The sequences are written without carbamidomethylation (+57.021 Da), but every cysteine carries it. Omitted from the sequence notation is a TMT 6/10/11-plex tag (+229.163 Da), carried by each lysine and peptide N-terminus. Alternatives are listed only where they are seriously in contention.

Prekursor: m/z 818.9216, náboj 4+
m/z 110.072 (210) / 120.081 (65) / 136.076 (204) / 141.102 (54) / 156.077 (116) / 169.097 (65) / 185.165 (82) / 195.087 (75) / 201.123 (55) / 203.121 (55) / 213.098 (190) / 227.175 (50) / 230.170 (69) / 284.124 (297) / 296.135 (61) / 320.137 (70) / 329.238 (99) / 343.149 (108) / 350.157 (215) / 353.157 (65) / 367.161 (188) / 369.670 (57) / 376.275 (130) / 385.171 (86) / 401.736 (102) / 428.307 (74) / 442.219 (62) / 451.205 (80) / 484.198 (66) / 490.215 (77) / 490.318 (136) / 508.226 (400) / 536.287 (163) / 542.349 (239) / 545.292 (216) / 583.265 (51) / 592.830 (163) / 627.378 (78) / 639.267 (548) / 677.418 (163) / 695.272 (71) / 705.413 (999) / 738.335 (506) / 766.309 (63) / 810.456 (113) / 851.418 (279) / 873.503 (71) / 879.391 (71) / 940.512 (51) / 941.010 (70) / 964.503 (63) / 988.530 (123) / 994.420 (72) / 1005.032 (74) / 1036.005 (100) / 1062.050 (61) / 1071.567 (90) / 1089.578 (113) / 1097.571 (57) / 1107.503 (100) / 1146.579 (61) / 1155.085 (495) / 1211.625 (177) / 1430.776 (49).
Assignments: imm. H 110.072, imm. Y 136.076, int PA-CO 141.102, y(1) 156.077, int PA 169.097, y(2)-H2O 195.087, y(2) 213.098, int IL 227.175, whole tag 230.170, int PAD 284.124, int GTH 296.135, y(6)^2+ 320.137, b(1) 329.238, y(3) 350.157, int GTHG 353.157, y(7)^2+ 369.670, int PADT 385.171, b(2) 428.307, y(4) 451.205, y(5)-H2O 490.215, y(5) 508.226, b(4) 542.349, y(6) 639.267, a(5) 677.418, b(5) 705.413, y(7) 738.335, y(8) 851.418, b(7) 873.503, b(16)^2+ 940.512, b(16)^2+ M+1 941.010, y(9) 964.503, b(8) 988.530, b(17)^2+ 1005.032, y(19)^2+ 1036.005, b(18)^2+ 1062.050, b(9)-H2O 1071.567, b(9) 1089.578, b(19)^2+ 1097.571, b(20)-NH3^2+ 1146.579, b(20)^2+ 1155.085, b(21)^2+ 1211.625, b(12) 1430.776
Call: VVGGYPADTILDIAHQENADIIVMGTHGH
Assignment confidence: 99%
Mods: only the fixed ones
Elemental formula: C141[13C]4H227N38[15N]O45S
Intensity explained: 76%
Taxon: Oceanidesulfovibrio marinus
Termini: one end was not made by the enzyme
Order not fixed by the main ion series: P6-A7, L11-D12, I13-Q16

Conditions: The sample derives from Oceanidesulfovibrio marinus. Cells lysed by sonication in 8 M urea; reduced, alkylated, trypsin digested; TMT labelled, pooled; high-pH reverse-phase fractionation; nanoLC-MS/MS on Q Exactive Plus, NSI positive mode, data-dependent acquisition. Conditions of this sample: run type: fraction series; strain: CS1; material: cells. Proteins were proteolysed with trypsin. Fragmentation: HCD; instrument: Q Exactive Plus.